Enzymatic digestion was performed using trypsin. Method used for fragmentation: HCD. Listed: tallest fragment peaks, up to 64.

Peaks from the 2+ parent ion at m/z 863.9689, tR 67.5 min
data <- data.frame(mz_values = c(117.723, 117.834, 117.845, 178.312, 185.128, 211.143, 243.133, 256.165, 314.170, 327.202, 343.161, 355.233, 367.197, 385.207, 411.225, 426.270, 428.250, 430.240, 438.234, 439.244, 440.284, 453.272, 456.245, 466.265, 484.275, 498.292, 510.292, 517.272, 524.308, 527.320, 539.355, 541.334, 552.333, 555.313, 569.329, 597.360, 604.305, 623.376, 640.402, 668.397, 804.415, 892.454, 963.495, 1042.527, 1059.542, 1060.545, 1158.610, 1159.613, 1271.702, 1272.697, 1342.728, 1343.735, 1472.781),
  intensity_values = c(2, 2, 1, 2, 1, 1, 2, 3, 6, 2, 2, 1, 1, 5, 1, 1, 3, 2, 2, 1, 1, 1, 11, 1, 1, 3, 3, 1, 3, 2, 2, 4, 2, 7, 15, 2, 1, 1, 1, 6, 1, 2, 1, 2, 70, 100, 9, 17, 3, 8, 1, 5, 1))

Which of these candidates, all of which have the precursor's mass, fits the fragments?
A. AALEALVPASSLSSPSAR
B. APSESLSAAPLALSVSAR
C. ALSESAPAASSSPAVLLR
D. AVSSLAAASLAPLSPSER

Option: A; peptide: AALEALVPASSLSSPSAR. b and y ions that find a matching peak: 13 for A, 0 for B, 1 for C and 0 for D.

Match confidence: confident
Explained peaks: 1059.542: y11 | 569.329: b6 | 456.245: b5 | 1158.610: y12 | 668.397: b7 | 314.170: internal ALE | 385.207: b4 | 541.334: a6 | 256.165: b3 | 1271.702: y13 | 428.250: a5 | 438.234: b5-H2O | 243.133: internal LE | 430.240: y4 | 343.161: internal PASS | 640.402: a7 | 1342.728: y14 | 367.197: b4-H2O | 185.128: internal AL | 604.305: y6 | 804.415: y8 | 517.272: y5